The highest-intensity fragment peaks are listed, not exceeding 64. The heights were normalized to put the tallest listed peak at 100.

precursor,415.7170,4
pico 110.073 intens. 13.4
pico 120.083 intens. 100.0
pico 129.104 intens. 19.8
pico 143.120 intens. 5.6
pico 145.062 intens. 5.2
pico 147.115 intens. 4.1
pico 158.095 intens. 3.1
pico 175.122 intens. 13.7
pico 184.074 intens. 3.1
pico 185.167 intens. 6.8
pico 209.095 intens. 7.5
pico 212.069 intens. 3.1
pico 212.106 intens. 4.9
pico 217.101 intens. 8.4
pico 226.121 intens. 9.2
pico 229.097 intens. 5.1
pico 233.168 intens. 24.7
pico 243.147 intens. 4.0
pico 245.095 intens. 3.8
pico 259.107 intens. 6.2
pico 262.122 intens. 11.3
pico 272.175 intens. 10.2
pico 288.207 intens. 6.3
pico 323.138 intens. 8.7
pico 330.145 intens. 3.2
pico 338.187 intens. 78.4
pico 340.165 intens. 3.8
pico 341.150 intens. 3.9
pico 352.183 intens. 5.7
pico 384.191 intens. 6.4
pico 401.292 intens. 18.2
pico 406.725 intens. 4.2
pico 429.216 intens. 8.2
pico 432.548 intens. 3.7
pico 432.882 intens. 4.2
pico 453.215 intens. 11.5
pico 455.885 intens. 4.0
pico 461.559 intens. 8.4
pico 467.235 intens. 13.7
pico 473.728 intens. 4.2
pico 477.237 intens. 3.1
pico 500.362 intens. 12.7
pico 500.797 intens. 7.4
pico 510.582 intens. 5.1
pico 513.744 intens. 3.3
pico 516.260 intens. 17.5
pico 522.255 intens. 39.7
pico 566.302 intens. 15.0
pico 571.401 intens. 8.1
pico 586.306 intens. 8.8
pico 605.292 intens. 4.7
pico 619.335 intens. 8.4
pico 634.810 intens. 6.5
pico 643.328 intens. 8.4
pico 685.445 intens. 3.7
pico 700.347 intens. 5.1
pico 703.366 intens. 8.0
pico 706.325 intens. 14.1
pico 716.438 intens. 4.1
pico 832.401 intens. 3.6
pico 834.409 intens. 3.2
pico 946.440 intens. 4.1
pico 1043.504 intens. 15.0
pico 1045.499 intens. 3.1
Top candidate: LFNNKPNEHLDYR (near certain)
Formula: C74H110N22O22
Theoretical neutral mass: 1658.8165 Da
Mass error: +13.5 ppm
Matched intensity: 68%
Bond coverage: 12 of 12
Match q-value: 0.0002
Source protein: Glutathione reductase (gorA, A0AAW9JQB9)
Protein positions: 325-337
Organism: Carnobacterium maltaromaticum
Precursor neutral mass: 1658.839 Da
Order taken from the database: none
Annotated peaks: 110.073 (immonium H); 120.083 (immonium F); 158.095 (y1-NH3); 175.122 (y1); 212.106 (PN internal); 229.097 (NN internal); 233.168 (a2); 243.147 (NK internal); 262.122 (FN internal); 323.138 (PNE-H2O internal); 338.187 (y2); 341.150 (PNE internal); 352.183 (y5²⁺); 429.216 (y10³⁺); 453.215 (y3); 467.235 (y11³⁺); 473.728 (y7²⁺); 513.744 (y8-NH3²⁺); 516.260 (y12³⁺); 522.255 (y8²⁺); 566.302 (y4); 586.306 (y9²⁺); 634.810 (y10-NH3²⁺); 643.328 (y10²⁺); 700.347 (y11²⁺); 703.366 (y5); 706.325 (PNEHLD internal); 832.401 (y6); 946.440 (y7); 1043.504 (y8)
Another precursor seems to contribute: SGNAVILR/2 at m/z 415.25, with 145.062 (b2); 259.107 (b3); 288.207 (y2); 330.145 (b4); 401.292 (y3); 500.362 (y4); 571.401 (y5); 685.445 (y6)

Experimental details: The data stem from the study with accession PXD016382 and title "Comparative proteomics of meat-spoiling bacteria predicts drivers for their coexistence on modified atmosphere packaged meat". Sample conditions: material: bacterial cells; medium: meat simulation medium; time: exponential growth phase. enzyme=trypsin. Peptides were fragmented with HCD and the spectra were recorded on Q Exactive HF-X.